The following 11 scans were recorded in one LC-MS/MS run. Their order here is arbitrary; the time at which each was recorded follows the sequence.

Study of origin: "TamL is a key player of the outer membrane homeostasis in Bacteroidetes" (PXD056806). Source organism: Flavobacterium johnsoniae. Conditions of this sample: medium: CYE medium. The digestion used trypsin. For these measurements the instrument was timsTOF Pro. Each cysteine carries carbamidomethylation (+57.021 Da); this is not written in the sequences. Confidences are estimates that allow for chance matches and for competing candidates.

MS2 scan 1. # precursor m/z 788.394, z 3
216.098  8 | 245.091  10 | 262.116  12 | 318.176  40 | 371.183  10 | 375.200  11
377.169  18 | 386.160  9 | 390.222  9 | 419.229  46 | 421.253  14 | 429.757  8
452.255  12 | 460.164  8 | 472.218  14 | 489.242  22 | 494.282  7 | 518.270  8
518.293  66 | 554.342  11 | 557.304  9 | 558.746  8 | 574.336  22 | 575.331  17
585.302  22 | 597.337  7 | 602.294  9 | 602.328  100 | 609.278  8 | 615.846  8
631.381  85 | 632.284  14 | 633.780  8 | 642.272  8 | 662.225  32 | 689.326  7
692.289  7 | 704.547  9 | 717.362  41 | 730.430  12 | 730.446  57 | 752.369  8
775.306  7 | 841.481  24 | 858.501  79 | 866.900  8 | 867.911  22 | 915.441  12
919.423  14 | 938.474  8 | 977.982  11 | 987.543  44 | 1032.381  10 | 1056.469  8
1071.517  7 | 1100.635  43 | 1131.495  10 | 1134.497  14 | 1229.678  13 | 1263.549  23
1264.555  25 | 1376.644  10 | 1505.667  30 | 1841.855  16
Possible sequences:
#1 INFNIDSDSQELEQVIVTGNK	near certain, 99%
Peak identities: 216.10: internal-SQ | 262.12: internal-NF | 318.18: y3 | 375.20: b3 | 419.23: y4 | 429.76: y8++ | 472.22: b4-NH3 | 489.24: b4 | 494.28: y9++ | 518.29: y5 | 574.34: a5 | 585.30: b5-NH3 | 602.33: b5 | 631.38: y6 | 717.36: b6 | 730.45: y7 | 841.48: y8-NH3 | 858.50: y8 | 919.42: b8 | 987.54: y9 | 1100.64: y10 | 1134.50: b10 | 1229.68: y11 | 1263.55: b11 | 1264.56: b11 13C | 1376.64: b12 | 1505.67: b13
Recorded at 76.5 min

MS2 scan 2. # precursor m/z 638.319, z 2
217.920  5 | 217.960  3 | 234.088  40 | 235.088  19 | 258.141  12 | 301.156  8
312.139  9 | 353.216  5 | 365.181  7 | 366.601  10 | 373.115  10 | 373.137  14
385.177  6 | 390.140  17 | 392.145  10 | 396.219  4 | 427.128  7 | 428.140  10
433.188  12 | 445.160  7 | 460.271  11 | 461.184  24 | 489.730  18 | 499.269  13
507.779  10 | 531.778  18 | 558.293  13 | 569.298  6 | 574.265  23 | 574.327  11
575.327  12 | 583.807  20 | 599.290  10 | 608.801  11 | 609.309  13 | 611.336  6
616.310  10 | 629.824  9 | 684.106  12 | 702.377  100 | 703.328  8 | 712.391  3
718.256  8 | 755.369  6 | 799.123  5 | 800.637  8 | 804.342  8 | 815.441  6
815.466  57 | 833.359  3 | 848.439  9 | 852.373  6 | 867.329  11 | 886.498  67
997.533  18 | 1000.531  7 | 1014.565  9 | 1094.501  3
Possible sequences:
#1 CTQAIQNAIEK	near certain, 99%
Peak identities: 234.09: a2 | 258.14: y2-H2O | 373.12: b3-NH3 | 390.14: b3 | 433.19: a4 | 460.27: y4 | 461.18: b4 | 499.27: y9-NH3++ | 507.78: y9++ | 574.27: b5 | 574.33: y5 | 702.38: y6 | 815.47: y7 | 886.50: y8 | 997.53: y9-NH3 | 1014.57: y9
Recorded at 26.5 min

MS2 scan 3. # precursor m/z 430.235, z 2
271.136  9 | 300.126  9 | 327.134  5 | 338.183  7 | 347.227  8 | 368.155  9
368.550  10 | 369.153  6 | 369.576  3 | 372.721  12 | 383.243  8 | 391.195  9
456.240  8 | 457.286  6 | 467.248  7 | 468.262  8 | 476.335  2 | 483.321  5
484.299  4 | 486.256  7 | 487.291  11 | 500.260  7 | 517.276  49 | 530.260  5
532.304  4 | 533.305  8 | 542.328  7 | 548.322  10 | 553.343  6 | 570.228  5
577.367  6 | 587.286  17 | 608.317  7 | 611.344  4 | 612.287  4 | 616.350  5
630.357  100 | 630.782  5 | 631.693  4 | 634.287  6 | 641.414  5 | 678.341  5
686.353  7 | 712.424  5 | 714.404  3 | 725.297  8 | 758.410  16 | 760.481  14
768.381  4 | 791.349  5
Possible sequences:
#1 TQIINDR	very likely, 85%
#2 none of these	long shot, 15%
Peak identities: 517.28: y4 | 630.36: y5 | 758.41: y6
Recorded at 13.1 min

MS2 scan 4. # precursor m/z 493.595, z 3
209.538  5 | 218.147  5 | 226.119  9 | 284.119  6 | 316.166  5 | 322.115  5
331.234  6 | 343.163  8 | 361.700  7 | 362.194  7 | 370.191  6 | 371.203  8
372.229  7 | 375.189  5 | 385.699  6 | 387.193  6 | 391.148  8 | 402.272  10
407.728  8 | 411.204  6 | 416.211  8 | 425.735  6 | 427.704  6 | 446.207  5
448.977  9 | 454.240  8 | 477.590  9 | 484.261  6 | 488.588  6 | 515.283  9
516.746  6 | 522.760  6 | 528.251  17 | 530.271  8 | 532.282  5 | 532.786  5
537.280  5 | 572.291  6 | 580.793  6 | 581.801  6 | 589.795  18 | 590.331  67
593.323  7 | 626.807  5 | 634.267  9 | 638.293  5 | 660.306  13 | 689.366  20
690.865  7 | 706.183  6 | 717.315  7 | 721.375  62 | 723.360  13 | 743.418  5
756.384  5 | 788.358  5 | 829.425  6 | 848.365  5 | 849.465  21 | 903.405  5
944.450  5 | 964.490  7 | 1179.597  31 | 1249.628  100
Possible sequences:
#1 TKADVDKMGMALAK	near certain, 99%
Peak identities: 218.15: y2 | 316.17: internal-MAL | 331.23: y3 | 391.15: internal-MGMA | 402.27: y4 | 416.21: b4 | 515.28: b5 | 532.28: y10++ | 532.79: y10++ 13C | 580.79: y11-H2O++ | 589.80: y11++ | 590.33: y6 | 689.37: y13++ | 721.38: y7 | 849.47: y8 | 964.49: y9 | 1249.63: y12
Recorded at 29.5 min

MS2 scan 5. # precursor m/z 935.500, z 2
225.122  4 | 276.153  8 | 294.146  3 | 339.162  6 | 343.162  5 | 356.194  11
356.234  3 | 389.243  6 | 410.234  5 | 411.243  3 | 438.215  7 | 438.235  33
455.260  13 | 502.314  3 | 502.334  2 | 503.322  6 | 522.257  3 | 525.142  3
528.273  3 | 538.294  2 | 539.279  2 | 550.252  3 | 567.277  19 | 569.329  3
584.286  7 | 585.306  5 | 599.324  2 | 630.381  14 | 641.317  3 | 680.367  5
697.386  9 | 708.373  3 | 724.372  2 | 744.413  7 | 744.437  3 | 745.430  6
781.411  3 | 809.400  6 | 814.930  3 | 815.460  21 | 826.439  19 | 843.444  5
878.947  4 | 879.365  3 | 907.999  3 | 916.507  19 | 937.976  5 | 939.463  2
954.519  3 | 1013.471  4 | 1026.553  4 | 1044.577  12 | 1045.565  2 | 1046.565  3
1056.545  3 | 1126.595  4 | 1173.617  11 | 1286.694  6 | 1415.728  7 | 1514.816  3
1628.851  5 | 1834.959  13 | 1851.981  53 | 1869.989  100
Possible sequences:
#1 QINVELEQTANQLIEK	near certain, 99%
Peak identities: 225.12: b2-NH3 | 276.15: y2 | 339.16: b3-NH3 | 343.16: internal-NVE | 356.19: b3 | 389.24: y3 | 438.24: b4-NH3 | 455.26: b4 | 502.31: y4 | 567.28: b5-NH3 | 630.38: y5 | 680.37: b6-NH3 | 697.39: b6 | 708.37: y12++ | 744.41: y6 | 809.40: b7-NH3 | 814.93: y14++ | 815.46: y7 | 826.44: b7 | 916.51: y8 | 1026.55: y9-H2O | 1044.58: y9 | 1126.60: b10 | 1173.62: y10 | 1286.69: y11 | 1415.73: y12 | 1514.82: y13 | 1628.85: y14 | 1869.99: precursor
Recorded at 71.3 min

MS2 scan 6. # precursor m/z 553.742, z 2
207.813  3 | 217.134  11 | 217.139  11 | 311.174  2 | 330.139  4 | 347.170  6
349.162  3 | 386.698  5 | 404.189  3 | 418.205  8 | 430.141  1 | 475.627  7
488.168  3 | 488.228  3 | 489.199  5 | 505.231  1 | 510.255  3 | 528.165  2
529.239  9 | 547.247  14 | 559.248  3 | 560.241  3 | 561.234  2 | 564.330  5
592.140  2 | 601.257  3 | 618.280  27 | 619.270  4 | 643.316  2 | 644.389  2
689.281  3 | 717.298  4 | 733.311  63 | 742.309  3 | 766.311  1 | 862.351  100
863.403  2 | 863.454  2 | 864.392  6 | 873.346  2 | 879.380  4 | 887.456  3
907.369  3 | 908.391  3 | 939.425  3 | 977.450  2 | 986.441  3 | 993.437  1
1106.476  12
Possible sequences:
#1 MIEDAEADGR	near certain, 99%
Peak identities: 217.14: a2 | 330.14: y3-NH3 | 347.17: y3 | 418.21: y4 | 488.23: y9++ | 489.20: b4 | 529.24: y5-H2O | 547.25: y5 | 560.24: b5 | 601.26: y6-NH3 | 618.28: y6 | 689.28: b6 | 733.31: y7 | 742.31: b7-H2O | 862.35: y8 | 1106.48: precursor
Recorded at 14.0 min

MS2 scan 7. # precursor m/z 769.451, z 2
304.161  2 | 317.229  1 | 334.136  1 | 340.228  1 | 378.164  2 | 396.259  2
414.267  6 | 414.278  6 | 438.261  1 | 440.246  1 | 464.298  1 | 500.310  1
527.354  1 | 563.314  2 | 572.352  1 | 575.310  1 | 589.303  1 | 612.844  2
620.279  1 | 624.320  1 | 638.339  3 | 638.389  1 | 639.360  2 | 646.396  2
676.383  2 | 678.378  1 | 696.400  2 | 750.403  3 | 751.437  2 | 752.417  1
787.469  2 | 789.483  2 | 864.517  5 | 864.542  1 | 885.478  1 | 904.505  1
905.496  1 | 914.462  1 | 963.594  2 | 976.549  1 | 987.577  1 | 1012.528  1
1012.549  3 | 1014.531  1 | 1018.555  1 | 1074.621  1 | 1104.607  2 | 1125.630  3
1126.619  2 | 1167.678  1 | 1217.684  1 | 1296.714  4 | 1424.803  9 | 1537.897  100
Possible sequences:
#1 IKEGFVLLSSGLFK	near certain, 99%
Peak identities: 575.31: b5 | 638.34: y6 | 696.40: b13++ | 751.44: y7 | 787.47: b7 | 864.52: y8 | 963.59: y9 | 987.58: b9 | 1074.62: b10 | 1167.68: y11 | 1296.71: y12 | 1424.80: y13 | 1537.90: precursor
Recorded at 75.4 min

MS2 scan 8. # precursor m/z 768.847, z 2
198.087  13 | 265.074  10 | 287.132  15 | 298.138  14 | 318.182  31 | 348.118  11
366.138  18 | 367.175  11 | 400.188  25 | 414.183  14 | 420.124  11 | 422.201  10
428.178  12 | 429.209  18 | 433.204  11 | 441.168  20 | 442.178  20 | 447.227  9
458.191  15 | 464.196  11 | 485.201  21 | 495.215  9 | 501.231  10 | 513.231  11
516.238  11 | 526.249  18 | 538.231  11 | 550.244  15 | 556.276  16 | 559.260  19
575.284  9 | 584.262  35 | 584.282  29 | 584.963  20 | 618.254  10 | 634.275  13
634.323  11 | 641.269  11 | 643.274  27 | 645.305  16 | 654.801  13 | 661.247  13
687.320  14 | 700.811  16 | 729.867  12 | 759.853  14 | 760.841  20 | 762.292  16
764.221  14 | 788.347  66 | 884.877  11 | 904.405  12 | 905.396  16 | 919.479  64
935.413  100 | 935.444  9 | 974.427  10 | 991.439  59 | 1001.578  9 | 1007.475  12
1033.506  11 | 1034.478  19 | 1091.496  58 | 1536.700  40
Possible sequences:
#1 ETNTGVFFDYSEK	near certain, 99%
Peak identities: 428.18: b4-H2O | 485.20: b5-H2O | 526.25: y4 | 584.26: b6-H2O | 641.27: y5 | 759.85: precursor-H2O++ | 788.35: y6 | 935.41: y7 | 1034.48: y8 | 1091.50: y9
Recorded at 58.0 min

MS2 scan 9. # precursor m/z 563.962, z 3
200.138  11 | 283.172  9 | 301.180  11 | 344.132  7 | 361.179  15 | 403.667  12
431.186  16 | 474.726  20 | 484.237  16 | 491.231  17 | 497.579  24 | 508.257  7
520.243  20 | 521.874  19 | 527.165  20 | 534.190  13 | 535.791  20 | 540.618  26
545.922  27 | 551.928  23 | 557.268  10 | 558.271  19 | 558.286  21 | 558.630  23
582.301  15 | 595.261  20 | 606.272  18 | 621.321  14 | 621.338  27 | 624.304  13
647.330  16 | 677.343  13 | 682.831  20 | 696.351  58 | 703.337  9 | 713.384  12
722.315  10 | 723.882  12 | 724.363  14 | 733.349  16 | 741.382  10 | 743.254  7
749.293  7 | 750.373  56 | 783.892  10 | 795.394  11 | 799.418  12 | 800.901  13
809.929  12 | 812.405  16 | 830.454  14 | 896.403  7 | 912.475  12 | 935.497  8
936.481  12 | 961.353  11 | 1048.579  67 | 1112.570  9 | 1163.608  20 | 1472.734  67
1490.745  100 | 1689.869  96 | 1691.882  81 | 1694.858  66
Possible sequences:
#1 AKTPEDLGKELFEGR	near certain, 99%
Peak identities: 200.14: b2 | 283.17: b3-H2O | 361.18: y3 | 491.23: y4-NH3 | 508.26: y4 | 558.29: precursor-NH3+++ | 582.30: y10++ | 621.34: y5 | 624.30: b6-H2O | 733.35: y6-NH3 | 750.37: y6 | 795.39: b8-NH3 | 809.93: y14++ | 812.41: b8 | 935.50: y8 | 1048.58: y9 | 1163.61: y10 | 1472.73: y13-H2O | 1490.75: y13 | 1689.87: precursor
Recorded at 56.8 min

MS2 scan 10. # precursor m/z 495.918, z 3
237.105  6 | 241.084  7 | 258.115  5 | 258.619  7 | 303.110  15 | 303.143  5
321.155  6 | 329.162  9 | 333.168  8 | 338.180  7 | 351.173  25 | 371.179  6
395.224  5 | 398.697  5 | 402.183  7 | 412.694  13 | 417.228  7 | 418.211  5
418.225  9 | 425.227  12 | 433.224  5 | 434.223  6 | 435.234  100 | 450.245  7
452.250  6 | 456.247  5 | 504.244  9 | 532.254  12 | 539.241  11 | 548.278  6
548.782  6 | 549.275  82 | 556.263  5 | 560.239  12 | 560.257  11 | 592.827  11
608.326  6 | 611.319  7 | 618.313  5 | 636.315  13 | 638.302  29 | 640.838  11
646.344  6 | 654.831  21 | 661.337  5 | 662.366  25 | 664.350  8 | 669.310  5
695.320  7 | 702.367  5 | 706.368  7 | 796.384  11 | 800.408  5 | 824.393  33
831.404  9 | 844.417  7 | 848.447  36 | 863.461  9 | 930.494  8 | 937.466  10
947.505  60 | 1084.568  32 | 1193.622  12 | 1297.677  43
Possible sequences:
#1 GMNVHVWLNPYR	near certain, 99%
Peak identities: 303.11: b3 | 321.16: y2-NH3 | 338.18: y2 | 402.18: b4 | 412.69: b7++ | 418.21: y3-NH3 | 435.23: y3 | 450.25: internal-NVHV | 532.25: y4-NH3 | 539.24: b5 | 549.28: y4 | 638.30: b6 | 640.84: y10-NH3++ | 662.37: y5 | 824.39: b7 | 831.40: y6-NH3 | 848.45: y6 | 930.49: y7-NH3 | 937.47: b8 | 947.51: y7 | 1084.57: y8 | 1297.68: y10
Recorded at 60.8 min

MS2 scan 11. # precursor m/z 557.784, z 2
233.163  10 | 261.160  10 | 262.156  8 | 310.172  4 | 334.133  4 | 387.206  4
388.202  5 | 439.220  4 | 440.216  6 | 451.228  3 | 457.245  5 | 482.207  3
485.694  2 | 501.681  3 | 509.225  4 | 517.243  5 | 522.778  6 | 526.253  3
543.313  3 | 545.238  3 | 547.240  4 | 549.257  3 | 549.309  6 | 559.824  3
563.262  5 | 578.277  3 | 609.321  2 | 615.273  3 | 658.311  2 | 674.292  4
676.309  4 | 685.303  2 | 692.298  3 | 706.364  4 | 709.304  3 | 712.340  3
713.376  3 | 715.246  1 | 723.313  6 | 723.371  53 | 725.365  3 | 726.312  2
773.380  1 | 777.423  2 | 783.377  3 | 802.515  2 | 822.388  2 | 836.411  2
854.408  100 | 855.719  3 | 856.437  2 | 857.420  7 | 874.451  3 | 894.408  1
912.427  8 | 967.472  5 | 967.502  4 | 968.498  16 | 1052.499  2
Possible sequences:
#1 FLMGGGLEYK	near certain, 99%
Peak identities: 233.16: a2 | 261.16: b2 | 310.17: y2 | 439.22: y3 | 563.26: b6 | 609.32: y5 | 723.37: y7 | 836.41: y8-H2O | 854.41: y8 | 967.50: y9
Recorded at 58.3 min